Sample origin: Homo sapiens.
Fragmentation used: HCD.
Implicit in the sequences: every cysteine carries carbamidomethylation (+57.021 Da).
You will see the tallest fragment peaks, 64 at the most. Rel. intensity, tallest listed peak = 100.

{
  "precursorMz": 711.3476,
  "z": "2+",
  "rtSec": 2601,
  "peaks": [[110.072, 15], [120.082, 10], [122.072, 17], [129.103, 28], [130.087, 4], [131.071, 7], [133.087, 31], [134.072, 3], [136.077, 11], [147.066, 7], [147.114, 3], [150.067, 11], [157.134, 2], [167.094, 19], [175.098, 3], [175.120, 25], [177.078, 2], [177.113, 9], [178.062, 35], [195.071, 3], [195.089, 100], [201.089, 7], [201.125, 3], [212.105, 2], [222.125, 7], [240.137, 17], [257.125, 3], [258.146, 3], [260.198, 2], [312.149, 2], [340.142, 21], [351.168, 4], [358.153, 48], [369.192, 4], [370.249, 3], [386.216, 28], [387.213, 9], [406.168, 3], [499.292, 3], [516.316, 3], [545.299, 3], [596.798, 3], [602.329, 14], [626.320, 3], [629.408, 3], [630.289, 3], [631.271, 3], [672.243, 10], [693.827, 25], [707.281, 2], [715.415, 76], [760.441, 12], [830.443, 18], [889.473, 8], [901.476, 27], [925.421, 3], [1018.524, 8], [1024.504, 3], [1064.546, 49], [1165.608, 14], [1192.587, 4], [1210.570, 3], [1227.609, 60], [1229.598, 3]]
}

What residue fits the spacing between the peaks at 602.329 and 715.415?
Spacing 113.086 -> leucine or isoleucine (L/I), residue mass 113.084.

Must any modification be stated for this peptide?
Nope.

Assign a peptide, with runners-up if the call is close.
  GHYYADLGQLER: 99%

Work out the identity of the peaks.
175.120 (y1), 602.329 (y5), 715.415 (y6), 830.443 (y7), 901.476 (y8), 1064.546 (y9), 1227.609 (y10), 195.089 (b2), 358.153 (b3), 707.281 (b6), 1210.570 (y10-NH3), 177.078 (b2-H2O), 340.142 (b3-H2O), 167.094 (a2), 110.072 (imm(H)), 136.077 (imm(Y))

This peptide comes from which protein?
Amine oxidase [copper-containing] 2 (AOC2, O75106), residues 262 to 273.

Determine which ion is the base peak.
Peak m/z 195.089 -> b2: the first 2 residues (GH), charge 1+.

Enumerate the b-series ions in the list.
b2, b3 and b6.

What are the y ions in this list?
y1, y5, y6, y7, y8, y9 and y10.